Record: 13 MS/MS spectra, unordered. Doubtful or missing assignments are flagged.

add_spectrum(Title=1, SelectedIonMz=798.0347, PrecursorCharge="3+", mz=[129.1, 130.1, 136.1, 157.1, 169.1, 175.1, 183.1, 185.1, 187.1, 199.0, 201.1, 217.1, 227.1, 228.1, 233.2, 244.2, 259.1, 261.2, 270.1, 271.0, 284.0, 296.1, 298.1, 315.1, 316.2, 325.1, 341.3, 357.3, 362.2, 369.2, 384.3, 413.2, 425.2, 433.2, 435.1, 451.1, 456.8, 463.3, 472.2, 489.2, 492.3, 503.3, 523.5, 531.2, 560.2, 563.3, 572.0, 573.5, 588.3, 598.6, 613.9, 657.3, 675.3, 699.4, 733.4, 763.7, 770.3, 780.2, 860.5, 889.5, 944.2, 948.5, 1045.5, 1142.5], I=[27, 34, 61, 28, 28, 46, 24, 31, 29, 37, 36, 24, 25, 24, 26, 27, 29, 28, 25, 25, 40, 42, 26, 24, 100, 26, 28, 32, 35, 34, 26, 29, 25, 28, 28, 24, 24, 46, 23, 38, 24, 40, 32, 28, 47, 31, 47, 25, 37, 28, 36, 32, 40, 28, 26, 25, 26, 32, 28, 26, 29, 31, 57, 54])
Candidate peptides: no reliable match

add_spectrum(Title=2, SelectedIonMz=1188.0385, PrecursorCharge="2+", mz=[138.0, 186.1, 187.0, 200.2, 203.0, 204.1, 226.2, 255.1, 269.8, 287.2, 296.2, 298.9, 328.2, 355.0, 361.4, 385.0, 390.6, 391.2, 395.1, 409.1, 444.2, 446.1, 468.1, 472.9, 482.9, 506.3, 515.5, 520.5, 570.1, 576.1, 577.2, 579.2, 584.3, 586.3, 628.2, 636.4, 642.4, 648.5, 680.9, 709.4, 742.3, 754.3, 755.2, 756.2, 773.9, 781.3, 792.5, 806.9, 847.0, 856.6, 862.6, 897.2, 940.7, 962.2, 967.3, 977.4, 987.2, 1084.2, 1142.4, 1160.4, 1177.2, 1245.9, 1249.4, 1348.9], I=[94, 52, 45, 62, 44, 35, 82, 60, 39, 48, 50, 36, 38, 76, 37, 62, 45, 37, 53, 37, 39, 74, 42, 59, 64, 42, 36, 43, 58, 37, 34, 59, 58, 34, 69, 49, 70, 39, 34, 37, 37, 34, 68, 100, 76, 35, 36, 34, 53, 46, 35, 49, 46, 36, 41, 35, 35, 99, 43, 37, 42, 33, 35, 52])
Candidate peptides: no confident match

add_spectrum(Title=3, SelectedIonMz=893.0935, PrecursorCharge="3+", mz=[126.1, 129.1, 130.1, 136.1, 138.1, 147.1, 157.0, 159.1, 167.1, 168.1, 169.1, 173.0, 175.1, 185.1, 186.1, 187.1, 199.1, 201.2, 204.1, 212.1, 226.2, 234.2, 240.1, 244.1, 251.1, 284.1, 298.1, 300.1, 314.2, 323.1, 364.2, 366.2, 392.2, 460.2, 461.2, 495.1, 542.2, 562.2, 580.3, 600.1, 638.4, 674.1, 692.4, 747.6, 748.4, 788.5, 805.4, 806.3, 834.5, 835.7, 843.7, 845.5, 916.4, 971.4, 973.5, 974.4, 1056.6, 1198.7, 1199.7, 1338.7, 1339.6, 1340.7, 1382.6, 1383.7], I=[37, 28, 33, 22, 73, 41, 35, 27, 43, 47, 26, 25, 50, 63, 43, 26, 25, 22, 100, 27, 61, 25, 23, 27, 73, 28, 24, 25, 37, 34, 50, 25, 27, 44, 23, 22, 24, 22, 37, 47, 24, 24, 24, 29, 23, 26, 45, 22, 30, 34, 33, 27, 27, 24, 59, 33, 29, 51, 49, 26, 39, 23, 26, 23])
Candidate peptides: no confident match

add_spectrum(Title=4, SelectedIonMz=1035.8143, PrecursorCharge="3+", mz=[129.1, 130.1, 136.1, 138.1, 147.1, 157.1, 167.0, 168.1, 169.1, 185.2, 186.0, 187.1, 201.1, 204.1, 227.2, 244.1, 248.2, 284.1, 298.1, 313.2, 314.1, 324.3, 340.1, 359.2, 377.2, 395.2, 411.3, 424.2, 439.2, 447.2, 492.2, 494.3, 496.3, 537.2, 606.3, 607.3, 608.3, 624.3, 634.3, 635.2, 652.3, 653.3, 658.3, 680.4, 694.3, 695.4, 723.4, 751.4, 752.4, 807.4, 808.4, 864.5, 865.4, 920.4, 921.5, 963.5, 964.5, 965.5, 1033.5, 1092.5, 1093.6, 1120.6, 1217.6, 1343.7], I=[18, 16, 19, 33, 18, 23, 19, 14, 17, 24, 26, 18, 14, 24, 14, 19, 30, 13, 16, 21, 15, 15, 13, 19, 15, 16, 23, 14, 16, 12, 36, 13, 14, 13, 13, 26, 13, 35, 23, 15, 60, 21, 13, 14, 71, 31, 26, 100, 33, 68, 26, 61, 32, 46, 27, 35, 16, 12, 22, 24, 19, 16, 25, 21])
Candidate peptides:
  ALQDSHVIVEGGSGEGQGS(+79.97)PSLLLSDDETK, good
  ALQDSHVIVEGGS(+79.97)GEGQGSPSLLLSDDETK, speculative
Peak assignments (first sequence): y1-H2O 129.1, y1 147.1, a2 157.1, b2-H2O 167.0, b2 185.2, y2 248.2, b3 313.2, y3-H2O 359.2, y3 377.2, b4-NH3 411.3, y4 492.2, y5 607.3, y5 M+1 608.3, a6 624.3, b6-H2O 634.3, b6 652.3, b6 M+1 653.3, y6 694.3, y6 M+1 695.4, a7 723.4, b7 751.4, b7 M+1 752.4, y7 807.4, y7 M+1 808.4, b8 864.5, b8 M+1 865.4, y8 920.4, y8 M+1 921.5, b9 963.5, b9 M+1 964.5, y9 1033.5, b10 1092.5, y10 1120.6, y11 1217.6, y13-H3PO4 1343.7

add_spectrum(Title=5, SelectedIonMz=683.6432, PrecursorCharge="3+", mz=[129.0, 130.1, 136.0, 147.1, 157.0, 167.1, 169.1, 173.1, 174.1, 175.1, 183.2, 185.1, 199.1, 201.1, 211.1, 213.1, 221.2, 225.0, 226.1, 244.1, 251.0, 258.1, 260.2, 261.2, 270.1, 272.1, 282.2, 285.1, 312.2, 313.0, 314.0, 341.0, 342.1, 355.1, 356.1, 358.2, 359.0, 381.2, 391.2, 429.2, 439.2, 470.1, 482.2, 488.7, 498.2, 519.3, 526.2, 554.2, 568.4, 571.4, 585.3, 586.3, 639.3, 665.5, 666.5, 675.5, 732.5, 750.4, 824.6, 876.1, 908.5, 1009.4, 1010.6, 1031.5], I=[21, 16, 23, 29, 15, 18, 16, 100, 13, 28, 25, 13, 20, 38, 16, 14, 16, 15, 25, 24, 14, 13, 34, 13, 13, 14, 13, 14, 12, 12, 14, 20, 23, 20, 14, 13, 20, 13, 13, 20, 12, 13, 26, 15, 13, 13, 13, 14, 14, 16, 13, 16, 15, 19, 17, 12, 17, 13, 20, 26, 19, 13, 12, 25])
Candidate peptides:
  SLMSS(+79.97)PEDLTKDFEELK, fair
  SLMS(+79.97)SPEDLTKDFEELK, speculative
Peak assignments (first sequence): y1-H2O 129.0, y1 147.1, a2 173.1, b2 201.1, y2 260.2, b10^2+ 571.4, b6-H3PO4 585.3, y5 665.5, y12^2+ 732.5, y7 908.5, y8 1009.4

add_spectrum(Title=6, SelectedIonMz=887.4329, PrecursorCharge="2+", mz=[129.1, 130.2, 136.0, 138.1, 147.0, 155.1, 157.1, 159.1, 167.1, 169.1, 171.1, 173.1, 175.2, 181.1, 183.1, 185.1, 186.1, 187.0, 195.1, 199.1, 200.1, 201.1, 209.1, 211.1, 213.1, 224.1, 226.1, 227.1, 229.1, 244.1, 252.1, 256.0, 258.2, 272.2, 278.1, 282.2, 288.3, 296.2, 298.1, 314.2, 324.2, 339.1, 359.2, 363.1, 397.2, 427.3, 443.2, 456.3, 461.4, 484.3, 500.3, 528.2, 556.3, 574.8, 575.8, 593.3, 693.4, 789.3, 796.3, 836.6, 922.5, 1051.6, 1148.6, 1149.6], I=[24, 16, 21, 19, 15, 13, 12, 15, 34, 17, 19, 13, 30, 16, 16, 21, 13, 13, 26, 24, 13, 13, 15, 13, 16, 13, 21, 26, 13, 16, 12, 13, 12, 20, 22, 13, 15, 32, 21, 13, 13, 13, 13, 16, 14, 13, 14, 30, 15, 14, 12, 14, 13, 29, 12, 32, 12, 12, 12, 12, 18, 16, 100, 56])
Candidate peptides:
  LS(+79.97)PTFPESIEHPLAR, tentative
  LSPT(+79.97)FPESIEHPLAR, tentative
Peak assignments (first sequence): y1-H2O 157.1, y1 175.2, b2-H3PO4 183.1, y2-NH3 229.1, y3 359.2, y4 456.3, b5-H3PO4 528.2, y10^2+ 574.8, y5 593.3, y8 922.5, y9 1051.6, y10 1148.6, y10 M+1 1149.6

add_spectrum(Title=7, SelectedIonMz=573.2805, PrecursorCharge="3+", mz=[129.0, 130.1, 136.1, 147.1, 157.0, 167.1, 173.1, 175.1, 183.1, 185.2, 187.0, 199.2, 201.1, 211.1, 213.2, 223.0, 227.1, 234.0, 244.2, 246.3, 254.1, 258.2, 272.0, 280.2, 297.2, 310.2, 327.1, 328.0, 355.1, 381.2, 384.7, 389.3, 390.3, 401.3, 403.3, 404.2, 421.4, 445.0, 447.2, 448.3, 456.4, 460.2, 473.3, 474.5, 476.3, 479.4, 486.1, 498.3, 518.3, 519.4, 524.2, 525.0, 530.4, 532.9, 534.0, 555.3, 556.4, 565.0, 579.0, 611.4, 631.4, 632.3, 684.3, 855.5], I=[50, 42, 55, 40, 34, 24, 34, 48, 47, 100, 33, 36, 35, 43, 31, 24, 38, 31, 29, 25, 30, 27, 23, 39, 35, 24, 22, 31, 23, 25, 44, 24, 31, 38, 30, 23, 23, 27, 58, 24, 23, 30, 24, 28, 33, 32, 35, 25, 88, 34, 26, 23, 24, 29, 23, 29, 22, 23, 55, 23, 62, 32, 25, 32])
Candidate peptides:
  SPS(+79.97)PISTLSHLAGSAGR, fair
  S(+79.97)PSPISTLSHLAGSAGR, speculative
  SPSPIS(+79.97)TLSHLAGSAGR, speculative
Peak assignments (first sequence): a2 or y1-H2O 157.0, b2-H2O 167.1, y1 175.1, b2 185.2, b3-H3PO4 254.1, y8^2+ 384.7, y4 390.3, y5 447.2, y14^3+ 456.4, y6 518.3, y6 M+1 519.4, y12^2+ 579.0, y7 631.4, y7 M+1 632.3, y14^2+ 684.3, y9 855.5

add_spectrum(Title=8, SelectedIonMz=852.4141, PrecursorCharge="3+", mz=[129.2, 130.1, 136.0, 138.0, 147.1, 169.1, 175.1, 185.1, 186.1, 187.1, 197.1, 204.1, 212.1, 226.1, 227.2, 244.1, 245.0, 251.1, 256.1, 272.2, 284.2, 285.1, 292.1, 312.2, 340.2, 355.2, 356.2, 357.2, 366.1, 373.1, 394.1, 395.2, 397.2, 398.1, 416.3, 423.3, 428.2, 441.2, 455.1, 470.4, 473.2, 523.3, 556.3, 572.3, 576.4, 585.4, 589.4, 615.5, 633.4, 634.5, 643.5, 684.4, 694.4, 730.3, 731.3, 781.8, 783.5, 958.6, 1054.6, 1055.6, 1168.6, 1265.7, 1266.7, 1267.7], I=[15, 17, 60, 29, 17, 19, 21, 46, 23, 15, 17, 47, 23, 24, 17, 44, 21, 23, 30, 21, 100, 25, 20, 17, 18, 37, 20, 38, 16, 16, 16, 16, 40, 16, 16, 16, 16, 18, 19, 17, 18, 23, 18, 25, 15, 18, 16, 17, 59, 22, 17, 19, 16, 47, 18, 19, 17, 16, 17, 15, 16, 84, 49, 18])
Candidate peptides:
  (+42.01)-AAVLSGASAGS(+79.97)PAGAPGGPGGLSAVGSGPR, tentative
  (+42.01)-AAVLSGAS(+79.97)AGSPAGAPGGPGGLSAVGSGPR, speculative
  (+42.01)-AAVLS(+79.97)GASAGSPAGAPGGPGGLSAVGSGPR, speculative
Peak assignments (first sequence): y1 175.1, b2 185.1, a3 256.1, y2 272.2, b3 284.2, y3-NH3 312.2, b4 397.2, y4 416.3, y5 473.2, b6-H2O 523.3, y13^2+ 556.3, y6 572.3, y15^2+ 633.4, b16^2+ 694.4, y8 730.3, y8 M+1 731.3, y12 1054.6, y14 1168.6, y15 1265.7, y15 M+1 1266.7

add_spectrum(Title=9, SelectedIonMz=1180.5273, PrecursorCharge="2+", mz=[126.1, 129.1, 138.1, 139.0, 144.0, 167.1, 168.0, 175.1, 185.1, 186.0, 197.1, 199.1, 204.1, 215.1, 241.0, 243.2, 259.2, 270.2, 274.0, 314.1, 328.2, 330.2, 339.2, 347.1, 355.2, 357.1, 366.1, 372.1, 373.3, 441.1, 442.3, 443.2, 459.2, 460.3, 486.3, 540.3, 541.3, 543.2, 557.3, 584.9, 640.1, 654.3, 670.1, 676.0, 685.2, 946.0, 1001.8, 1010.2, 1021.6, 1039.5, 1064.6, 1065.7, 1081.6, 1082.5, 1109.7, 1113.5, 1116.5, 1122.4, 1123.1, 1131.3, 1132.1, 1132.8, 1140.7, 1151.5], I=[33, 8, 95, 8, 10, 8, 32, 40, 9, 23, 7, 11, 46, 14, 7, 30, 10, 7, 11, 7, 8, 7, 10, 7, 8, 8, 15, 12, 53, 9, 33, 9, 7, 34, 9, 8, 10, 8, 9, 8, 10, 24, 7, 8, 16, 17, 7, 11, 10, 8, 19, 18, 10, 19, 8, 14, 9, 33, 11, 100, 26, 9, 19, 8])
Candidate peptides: unknown

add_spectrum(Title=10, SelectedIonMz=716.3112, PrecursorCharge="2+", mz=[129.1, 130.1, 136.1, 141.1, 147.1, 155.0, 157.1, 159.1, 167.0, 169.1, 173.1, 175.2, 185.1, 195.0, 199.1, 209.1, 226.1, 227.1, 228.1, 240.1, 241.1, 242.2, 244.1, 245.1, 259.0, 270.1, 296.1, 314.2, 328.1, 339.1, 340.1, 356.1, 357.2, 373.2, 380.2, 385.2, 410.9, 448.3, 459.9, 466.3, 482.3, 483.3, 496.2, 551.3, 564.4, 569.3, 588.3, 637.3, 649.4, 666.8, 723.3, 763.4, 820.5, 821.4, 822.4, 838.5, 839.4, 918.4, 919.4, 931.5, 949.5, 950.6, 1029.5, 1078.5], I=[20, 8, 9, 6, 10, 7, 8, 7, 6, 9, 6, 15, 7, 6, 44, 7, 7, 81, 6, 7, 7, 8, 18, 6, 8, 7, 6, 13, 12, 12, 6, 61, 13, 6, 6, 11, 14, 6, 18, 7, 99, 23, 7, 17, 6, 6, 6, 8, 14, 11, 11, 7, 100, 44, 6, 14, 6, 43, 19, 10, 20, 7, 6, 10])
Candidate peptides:
  ASPEEPGDS(+79.97)PPLR, firm
Peak assignments: b2-H2O 141.1, y1-H2O 157.1, b2 159.1, y1 175.2, y2-H2O 270.1, b4 or y3 385.2, y8-H3PO4^2+ 410.9, y8^2+ 459.9, y4 482.3, y4 M+1 483.3, b5-H2O 496.2, y5-H3PO4 551.3, y11-H3PO4^2+ 588.3, y11^2+ 637.3, y5 649.4, y7-H3PO4 723.3, y8-H3PO4 820.5, y8 918.4, y8 M+1 919.4, y9-H3PO4 949.5, y9-H3PO4 M+1 950.6, y10-H3PO4 1078.5

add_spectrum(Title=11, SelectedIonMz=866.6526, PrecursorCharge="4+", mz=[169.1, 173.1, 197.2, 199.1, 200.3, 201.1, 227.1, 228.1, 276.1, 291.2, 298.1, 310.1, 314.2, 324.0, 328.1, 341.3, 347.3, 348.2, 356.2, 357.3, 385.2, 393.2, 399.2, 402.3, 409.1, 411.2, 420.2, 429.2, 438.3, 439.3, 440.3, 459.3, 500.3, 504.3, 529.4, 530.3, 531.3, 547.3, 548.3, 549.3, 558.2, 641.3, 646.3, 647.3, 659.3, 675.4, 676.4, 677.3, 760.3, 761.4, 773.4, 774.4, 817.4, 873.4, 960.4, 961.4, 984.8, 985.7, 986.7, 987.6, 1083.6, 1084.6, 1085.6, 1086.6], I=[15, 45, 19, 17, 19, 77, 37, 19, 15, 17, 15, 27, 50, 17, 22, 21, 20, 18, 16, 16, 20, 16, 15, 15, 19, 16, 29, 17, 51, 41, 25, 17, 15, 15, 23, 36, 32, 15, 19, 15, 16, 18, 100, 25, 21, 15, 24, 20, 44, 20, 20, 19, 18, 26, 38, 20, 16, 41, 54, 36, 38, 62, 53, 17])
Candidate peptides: unknown

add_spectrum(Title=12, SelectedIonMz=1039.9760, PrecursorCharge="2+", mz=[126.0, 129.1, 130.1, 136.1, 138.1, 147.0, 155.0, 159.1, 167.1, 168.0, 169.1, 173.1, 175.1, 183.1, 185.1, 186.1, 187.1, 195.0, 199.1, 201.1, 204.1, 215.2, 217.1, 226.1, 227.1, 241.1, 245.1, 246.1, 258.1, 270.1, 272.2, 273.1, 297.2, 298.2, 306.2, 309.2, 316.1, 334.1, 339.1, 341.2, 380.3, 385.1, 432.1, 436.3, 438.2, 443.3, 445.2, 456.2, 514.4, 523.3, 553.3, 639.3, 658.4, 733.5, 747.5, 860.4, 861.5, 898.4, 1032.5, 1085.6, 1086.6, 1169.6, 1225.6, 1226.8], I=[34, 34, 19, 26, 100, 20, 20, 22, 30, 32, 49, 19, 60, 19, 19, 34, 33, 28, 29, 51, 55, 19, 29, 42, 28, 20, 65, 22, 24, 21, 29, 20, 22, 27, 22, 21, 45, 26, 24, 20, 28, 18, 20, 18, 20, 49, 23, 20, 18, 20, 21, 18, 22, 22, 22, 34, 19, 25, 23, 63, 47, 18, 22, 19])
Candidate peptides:
  DEAEAPAAGT(+79.97)PQLSEVSLGR with an M+1 precursor, firm
Peak assignments: y1 175.1, a2 217.1, b2 245.1, b3-H2O 298.2, b3 316.1, y4 432.1, b4 445.2, y5-NH3 514.4, y7 747.5, y8 860.4, y8 M+1 861.5, y10 1085.6, y10 M+1 1086.6, y12-H3PO4 1225.6, y12-H3PO4 M+1 1226.8

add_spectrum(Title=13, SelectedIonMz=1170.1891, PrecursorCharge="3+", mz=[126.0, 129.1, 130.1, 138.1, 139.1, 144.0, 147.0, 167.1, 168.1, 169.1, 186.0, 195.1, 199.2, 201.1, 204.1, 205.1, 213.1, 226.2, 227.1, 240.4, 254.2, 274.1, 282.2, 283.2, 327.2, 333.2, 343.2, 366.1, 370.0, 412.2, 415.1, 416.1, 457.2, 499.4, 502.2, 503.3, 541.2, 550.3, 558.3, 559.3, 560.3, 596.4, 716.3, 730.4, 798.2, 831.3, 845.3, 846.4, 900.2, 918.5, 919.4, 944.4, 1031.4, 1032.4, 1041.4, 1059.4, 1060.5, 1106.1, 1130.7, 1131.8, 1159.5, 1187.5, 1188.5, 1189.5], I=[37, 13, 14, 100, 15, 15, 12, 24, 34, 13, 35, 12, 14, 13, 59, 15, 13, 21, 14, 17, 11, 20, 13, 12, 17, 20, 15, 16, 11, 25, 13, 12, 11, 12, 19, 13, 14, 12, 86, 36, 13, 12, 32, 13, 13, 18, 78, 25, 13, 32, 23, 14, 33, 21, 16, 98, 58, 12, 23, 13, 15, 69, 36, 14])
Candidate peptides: none found

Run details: Sample: Mus musculus. Tandem mass spectra were obtained on Orbitrap Fusion Lumos. Fragment tolerance: 0.5 m/z.